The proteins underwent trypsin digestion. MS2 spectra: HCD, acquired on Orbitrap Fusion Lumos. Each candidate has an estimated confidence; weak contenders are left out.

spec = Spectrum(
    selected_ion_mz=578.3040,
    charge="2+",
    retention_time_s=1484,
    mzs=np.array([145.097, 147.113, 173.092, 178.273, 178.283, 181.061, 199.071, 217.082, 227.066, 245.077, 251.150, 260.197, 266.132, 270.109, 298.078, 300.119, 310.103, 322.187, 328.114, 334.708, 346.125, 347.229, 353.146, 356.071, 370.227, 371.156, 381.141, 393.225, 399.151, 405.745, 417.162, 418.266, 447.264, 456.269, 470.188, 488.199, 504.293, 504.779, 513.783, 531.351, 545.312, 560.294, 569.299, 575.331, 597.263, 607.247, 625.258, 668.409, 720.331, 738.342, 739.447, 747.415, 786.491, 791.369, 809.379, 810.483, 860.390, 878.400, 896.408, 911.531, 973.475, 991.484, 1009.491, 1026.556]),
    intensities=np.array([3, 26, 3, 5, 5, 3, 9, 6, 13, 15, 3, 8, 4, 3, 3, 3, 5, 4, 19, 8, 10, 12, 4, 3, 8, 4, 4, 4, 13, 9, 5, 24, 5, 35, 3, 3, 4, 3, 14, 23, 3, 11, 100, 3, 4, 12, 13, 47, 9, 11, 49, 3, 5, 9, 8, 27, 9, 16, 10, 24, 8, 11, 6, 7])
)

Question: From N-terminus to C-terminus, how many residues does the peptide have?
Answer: A total of 11 residues.

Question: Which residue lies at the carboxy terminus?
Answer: The residue is lysine (K).

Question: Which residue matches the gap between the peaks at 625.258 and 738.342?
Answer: Peak-to-peak difference 113.084; matches leucine or isoleucine (L/I), residue mass 113.084.

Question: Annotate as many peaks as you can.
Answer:
y1 147.113
y2 260.197
y3 347.229
y4 418.266
y5 531.351
y6 668.409
y6++ 334.708
y7 739.447
y7++ 370.227
y8 810.483
y8++ 405.745
y9 911.531
y9++ 456.269
y10 1026.556
y10++ 513.783
b2 245.077
b3 346.125
b4 417.162
b5 488.199
b6 625.258
b7 738.342
b8 809.379
b9 896.408
b10 1009.491
y9-H2O++ 447.264
y10-H2O++ 504.779
b2-H2O 227.066
b3-H2O 328.114
b4-H2O 399.151
b5-H2O 470.188
b6-H2O 607.247
b7-H2O 720.331
b8-H2O 791.369
b9-H2O 878.400
b10-H2O 991.484
a2 217.082
a6 597.263
parent-H2O++ 569.299
internal TA-CO 145.097
internal TA 173.092
internal HI 251.150
internal AHI 322.187
internal AAHI 393.225

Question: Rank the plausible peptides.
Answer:
1. EDTAAHIASLK, probability 0.99

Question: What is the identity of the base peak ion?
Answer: The peak at m/z 569.299 is the ion parent-H2O++, which here means the whole peptide after loss of water.

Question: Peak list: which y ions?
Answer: y1, y2, y3, y4, y5, y6, y7, y8, y9 and y10.

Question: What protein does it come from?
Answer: Centrosomal protein of 162 kDa (CEP162, Q5TB80, Homo sapiens), residues 1213 to 1223.